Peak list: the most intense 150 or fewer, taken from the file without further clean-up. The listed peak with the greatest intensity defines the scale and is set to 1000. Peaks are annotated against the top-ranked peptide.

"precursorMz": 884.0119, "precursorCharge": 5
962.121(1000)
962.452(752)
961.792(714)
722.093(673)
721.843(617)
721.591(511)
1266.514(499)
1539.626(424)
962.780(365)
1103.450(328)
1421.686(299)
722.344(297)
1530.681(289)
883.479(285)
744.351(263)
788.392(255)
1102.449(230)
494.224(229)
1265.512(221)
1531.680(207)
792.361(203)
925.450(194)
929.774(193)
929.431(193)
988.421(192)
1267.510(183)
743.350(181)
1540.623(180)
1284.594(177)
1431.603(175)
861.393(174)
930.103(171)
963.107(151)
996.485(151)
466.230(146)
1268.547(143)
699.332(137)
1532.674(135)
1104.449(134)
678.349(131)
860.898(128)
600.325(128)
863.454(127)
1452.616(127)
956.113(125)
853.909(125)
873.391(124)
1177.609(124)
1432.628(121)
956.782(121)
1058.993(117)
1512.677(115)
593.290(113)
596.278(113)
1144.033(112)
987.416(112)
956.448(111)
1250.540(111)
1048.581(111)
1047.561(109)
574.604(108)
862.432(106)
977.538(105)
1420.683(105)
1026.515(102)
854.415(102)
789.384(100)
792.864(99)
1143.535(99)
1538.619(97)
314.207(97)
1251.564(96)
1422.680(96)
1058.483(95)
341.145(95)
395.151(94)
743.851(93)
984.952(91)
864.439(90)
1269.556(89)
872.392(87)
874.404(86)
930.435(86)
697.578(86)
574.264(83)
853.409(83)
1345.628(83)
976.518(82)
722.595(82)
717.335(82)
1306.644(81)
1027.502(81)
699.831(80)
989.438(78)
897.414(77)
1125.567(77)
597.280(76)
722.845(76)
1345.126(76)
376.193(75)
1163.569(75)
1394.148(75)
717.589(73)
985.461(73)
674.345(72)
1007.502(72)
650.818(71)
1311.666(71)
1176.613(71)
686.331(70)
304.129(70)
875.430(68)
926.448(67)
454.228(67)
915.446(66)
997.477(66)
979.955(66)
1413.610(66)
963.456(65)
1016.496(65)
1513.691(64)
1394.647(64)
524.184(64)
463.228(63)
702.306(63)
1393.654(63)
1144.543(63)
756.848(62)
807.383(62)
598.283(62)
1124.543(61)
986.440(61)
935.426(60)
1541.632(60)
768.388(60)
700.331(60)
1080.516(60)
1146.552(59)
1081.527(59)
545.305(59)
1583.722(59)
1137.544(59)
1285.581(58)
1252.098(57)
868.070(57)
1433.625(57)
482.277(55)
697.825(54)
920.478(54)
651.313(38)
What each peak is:
454.23 → y_7-18^2
463.23 → y_7^2
524.18 → b_4
545.31 → y_4
574.26 → y_14^3
598.28 → internal PPSTSQ
674.35 → y_5
699.33 → y_11^2
699.83 → y_11^2 iso1
700.33 → y_11^2 iso2
756.85 → y_12^2
788.39 → y_6
792.36 → y_13^2
792.86 → y_13^2 iso1
860.90 → y_14^2
861.39 → y_14^2 iso1
868.07 → y_22^3
897.41 → b_16-18^2
925.45 → y_7
926.45 → y_7 iso1
929.43 → y_24^3
929.77 → y_24^3 iso1
930.10 → y_24^3 iso2
930.44 → y_24^3 iso3
961.79 → y_25^3
962.12 → y_25^3 iso1
962.45 → y_25^3 iso2
962.78 → y_25^3 iso3
984.95 → y_16^2
985.46 → y_16^2 iso1
996.49 → y_8
1058.48 → y_17^2
1058.99 → y_17^2 iso1
1124.54 → y_9
1143.54 → y_19^2
1144.03 → y_19^2 iso1
1144.54 → y_19^2 iso2
1250.54 → b_11-18
1268.55 → b_11
1269.56 → b_11 iso1
1284.59 → y_10
1345.13 → y_23^2
1345.63 → y_23^2 iso1
1393.65 → y_24^2
1394.15 → y_24^2 iso1
1394.65 → y_24^2 iso2
1413.61 → b_12-18
1431.60 → b_12
1512.68 → y_12
1513.69 → y_12 iso1
1530.68 → b_13
1531.68 → b_13 iso1
1532.67 → b_13 iso2
1583.72 → y_13
Top candidate: SC(cam)FESLEADKTYVPPSTSQGLFTFHADLC(cam)QAHNEELQR as its M+3 isotope (firm, 99%)
Modified residues: carbamidomethylation on C2 and carbamidomethylation on C29; Theoretical neutral mass: 4412.0114 Da; Explained intensity: 40%; Bond coverage: 21 of 37; Order not shown by the fragments: S1-E4, S5-T11, T17-Q19, G20-L21, T23-F24, E35-R38

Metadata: Cleaved with trypsin.